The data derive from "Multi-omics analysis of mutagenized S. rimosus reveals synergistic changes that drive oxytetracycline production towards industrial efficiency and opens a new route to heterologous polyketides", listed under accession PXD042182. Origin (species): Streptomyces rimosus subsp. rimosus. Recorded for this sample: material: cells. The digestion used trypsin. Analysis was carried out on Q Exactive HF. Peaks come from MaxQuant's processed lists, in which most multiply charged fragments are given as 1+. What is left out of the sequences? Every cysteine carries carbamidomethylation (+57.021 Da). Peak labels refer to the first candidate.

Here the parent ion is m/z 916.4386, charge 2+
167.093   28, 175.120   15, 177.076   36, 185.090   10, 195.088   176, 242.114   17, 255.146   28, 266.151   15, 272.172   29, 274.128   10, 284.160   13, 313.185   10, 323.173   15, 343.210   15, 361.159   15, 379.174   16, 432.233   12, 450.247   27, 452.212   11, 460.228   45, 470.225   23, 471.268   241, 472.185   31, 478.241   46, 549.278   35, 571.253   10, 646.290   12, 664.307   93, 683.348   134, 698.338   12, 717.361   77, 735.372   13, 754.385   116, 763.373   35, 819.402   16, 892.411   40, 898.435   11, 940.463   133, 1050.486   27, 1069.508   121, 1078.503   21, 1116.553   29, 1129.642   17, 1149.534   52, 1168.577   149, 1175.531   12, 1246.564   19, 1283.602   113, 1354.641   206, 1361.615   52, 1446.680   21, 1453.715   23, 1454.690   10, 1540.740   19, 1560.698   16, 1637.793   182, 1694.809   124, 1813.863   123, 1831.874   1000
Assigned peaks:
y1 175.120
y2 272.172
y3 343.210
y5 471.268
y7 683.348
y8 754.385
y9 940.463
y10 1069.508
y11 1168.577
y12 1283.602
y13 1354.641
y14 1453.715
y15 1540.740
y16 1637.793
y16++ 819.402
y17 1694.809
b2 195.088
b4 379.174
b5 478.241
b6 549.278
b7 664.307
b8 763.373
b9 892.411
b10 1078.503
b11 1149.534
b13 1361.615
b16 1560.698
y2-NH3 255.146
b2-H2O 177.076
b3-H2O 274.128
b4-H2O 361.159
b5-H2O 460.228
b7-H2O 646.290
a2 167.093
a5 450.247
precursor 1831.874
int. GPS 242.114
int. PSV-H2O 266.151
int. PSV 284.160
int. PSVAD 470.225
Top hit: HGPSVADVEWAPDGAAPR (0.99)
Elemental formula: C80H118N24O26
Theoretical neutral mass: 1830.8649 Da
Bond coverage: 15 of 17
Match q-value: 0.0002
From protein: DUF5129 domain-containing protein (SRIMR7_04930, A0ABY3YVE8)
Precursor neutral mass: 1830.863 Da
Stretches of unproven order: P12-D13, G14-A15